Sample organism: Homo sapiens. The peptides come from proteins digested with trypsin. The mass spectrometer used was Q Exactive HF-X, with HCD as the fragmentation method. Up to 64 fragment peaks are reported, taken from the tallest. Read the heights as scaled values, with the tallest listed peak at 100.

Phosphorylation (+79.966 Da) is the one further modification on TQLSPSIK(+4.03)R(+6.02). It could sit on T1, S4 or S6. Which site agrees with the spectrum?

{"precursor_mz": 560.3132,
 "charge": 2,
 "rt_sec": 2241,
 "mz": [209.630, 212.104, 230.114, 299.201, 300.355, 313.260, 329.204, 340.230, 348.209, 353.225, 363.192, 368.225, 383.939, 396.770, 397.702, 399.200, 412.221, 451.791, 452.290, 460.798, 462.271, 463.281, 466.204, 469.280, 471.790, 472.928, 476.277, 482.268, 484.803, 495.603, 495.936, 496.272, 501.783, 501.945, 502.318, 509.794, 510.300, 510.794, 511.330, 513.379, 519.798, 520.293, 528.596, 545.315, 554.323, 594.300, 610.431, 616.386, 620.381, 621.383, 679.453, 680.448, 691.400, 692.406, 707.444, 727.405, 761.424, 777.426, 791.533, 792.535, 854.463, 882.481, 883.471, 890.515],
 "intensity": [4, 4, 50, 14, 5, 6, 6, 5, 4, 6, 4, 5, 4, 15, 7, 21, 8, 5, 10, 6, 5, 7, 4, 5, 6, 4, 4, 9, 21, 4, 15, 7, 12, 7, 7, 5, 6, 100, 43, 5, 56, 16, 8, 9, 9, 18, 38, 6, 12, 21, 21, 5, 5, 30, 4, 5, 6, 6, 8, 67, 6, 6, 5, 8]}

Take y4+ at 513.379 and y5+ at 610.431: this evidence fits S4 and not S6. Looking at b2+ at 230.114, y6+ at 777.426 and y7+ at 890.515, the match is with S4, not with T1. The site is S4, and the peptide is written TQLS(+79.97)PSIK(+4.03)R(+6.02).

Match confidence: confident
Annotated peaks:
ion	m/z
b2-H2O+	212.104
b2+	230.114
y2+	313.260
y6-H3PO4++	340.230
y7-H3PO4++	396.770
b4-H3PO4+	412.221
y8-H3PO4++	460.798
y8++	509.794
y8++ isotope	510.300
precursor-H3PO4++	511.330
y4+	513.379
y5+	610.431
y6-H3PO4+	679.453
y6+	777.426
y7-H3PO4+	792.535
y7+	890.515